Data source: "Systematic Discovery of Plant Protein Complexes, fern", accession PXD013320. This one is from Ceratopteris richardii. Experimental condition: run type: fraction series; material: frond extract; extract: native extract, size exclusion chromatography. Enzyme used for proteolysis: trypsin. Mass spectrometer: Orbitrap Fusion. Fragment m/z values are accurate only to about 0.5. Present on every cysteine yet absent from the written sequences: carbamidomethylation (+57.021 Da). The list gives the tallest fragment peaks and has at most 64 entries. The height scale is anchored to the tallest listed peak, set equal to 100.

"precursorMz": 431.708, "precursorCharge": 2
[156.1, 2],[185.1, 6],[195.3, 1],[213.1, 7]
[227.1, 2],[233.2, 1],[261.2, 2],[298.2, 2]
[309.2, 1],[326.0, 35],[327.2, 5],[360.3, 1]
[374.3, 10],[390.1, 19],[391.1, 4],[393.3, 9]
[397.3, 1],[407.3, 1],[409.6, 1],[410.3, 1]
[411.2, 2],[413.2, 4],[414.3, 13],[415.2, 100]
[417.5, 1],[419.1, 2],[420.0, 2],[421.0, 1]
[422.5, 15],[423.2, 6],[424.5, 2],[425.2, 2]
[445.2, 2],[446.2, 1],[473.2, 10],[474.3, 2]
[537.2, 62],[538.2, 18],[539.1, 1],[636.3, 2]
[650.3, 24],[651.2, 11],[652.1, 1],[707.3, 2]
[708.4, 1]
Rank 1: DPIFYAH [99%]
Modified residues: none; Calculated mass: 861.4021 Da; Share of listed intensity explained: 58%; Precursor neutral mass: 861.401 Da
Assigned peaks: y(1) 156.1; a(2) 185.1; b(2) 213.1; y(2) 227.1; a(3) 298.2; y(5)(2+) or b(3) 326.0; y(6)(2+) 374.3; y(3) 390.1; y(3) 13C 391.1; precursor-H2O(2+) 422.5; b(4) 473.2; b(4) 13C 474.3; y(4) 537.2; y(4) 13C 538.2; y(5) 650.3; y(5) 13C 651.2; b(6) 707.3; b(6) 13C 708.4